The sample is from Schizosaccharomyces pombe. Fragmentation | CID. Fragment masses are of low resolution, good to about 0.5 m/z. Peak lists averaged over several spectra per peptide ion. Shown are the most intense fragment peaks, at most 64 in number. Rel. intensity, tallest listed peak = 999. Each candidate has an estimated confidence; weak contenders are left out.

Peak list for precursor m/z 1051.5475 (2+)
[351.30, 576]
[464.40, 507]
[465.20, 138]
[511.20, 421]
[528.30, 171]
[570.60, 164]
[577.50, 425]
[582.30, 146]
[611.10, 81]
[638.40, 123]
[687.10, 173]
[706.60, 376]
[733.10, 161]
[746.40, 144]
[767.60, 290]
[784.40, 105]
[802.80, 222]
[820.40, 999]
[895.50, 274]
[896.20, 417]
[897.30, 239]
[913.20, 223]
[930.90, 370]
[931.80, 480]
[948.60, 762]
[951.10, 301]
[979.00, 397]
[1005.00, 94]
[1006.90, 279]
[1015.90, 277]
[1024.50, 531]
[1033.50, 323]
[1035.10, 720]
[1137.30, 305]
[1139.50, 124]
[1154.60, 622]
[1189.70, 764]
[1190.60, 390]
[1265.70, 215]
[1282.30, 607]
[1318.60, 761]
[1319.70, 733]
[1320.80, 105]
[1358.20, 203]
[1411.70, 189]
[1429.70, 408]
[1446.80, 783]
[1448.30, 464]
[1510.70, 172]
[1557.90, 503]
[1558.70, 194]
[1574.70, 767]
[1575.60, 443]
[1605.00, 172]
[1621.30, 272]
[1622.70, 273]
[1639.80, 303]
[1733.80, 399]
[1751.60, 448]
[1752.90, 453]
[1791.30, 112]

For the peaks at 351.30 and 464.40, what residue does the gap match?
Between the peaks lies a gap of 113.10, matching leucine or isoleucine (L/I), for which the residue mass is 113.08.

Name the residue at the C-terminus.
That is lysine (K).

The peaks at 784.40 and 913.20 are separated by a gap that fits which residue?
With a residue mass of 129.04, glutamate (E) matches the gap of 128.80.

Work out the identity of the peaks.
820.40 y7, 1446.80 y12, 1574.70 y13, 1189.70 y10, 948.60 y8, 1318.60 y11, 1319.70 y11 isotope, 1154.60 b10, 351.30 y3, 464.40 y4, 1575.60 y13 isotope, 577.50 y5, 511.20 b5-17, 1190.60 y10 isotope, 706.60 y6, 951.10 y16^2, 767.60 b7-17, 895.50 b8-18, 913.20 b8, 1265.70 b11-17, 528.30 b5, 465.20 y4 isotope, 638.40 b6-18, 784.40 b7

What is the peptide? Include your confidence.
SNLNVQQEQLQNEILGFK (near certain)